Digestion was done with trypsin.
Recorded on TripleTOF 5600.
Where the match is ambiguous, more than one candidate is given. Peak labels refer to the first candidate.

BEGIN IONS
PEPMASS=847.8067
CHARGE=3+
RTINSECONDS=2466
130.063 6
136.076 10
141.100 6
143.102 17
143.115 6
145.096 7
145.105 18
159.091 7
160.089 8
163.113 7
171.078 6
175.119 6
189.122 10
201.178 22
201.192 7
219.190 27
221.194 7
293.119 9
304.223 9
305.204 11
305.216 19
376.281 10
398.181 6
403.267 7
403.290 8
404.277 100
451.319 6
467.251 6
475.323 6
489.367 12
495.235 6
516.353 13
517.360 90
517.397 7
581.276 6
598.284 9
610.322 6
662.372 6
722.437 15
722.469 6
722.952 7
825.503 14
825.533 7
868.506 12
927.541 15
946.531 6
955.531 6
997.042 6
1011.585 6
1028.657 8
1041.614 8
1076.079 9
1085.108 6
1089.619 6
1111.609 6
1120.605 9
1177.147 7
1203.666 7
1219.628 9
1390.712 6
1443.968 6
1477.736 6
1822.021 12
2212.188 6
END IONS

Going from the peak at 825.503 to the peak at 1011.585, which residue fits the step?
The gap is 186.082, which matches tryptophan (W), residue mass 186.079.

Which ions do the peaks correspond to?
136.08 (Imm-Y), 159.09 (Imm-W), 189.12 (y2), 376.28 (a1), 398.18 (internal-PNW), 404.28 (b1), 489.37 (a2), 495.24 (internal-PPNW), 517.36 (b2), 722.44 (b7 2+), 825.50 (b5), 868.51 (b9 2+), 946.53 (b11-H2O 2+), 955.53 (b11 2+), 997.04 (b12-H2O 2+), 1011.59 (b6), 1076.08 (b14-H2O 2+), 1111.61 (b15-H2O 2+), 1120.61 (b15 2+), 1177.15 (b16 2+)

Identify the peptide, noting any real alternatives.
(itraq8)-VLPPNWK(itraq8)YESSTASALVA - confident

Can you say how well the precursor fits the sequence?
Expected m/z 847.8106; deviation -4.6 ppm.

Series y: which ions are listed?
y2.

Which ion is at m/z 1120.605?
m/z 1120.605 is b15 2+: the first 15 residues (VLPPNWKYESSTASA), charge 2+.

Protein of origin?
Small ribosomal subunit protein uS15 (Rps13, P62301), residues 134 to 151.